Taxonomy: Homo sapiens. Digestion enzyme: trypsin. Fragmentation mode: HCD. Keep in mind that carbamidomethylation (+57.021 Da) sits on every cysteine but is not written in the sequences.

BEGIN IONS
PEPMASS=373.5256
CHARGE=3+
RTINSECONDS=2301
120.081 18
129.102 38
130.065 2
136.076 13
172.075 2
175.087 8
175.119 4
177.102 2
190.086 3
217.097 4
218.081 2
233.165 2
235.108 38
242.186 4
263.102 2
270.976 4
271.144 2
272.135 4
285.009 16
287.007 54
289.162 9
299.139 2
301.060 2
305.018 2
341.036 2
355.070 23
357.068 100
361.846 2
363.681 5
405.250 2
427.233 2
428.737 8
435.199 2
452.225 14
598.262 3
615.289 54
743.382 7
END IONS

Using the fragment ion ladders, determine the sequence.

Precursor record: m/z 373.5256 | charge 3+ | neutral mass 1117.555 Da.

y ladder (C-terminus first), start = water + proton (19.018):
y1 175.119: +156.101 = R
y2 289.162: +114.043 = N
y3 452.225: +163.063 = Y
y4 615.289: +163.064 = Y
y5 743.382: +128.093 = K
Last y ion to MH+: 375.18 = a gap, left open

The steps fix <gap 375.18>KYYNR, where a mass stands for residues that they leave open.

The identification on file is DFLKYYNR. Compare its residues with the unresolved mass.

375.18 Da is DFL, whose residues add up to 375.179.
Calculated mass 1117.556 Da; observed 1117.555 Da.

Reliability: 99%
Ion assignments: 175.119 y1; 289.162 y2; 452.225 y3; 615.289 y4; 743.382 y5; 428.737 y6++; 263.102 b2; 272.135 y2-NH3; 435.199 y3-NH3; 598.262 y4-NH3; 363.681 y5-NH3++; 235.108 a2; 405.250 LKY internal; 120.081 F immonium; 136.076 Y immonium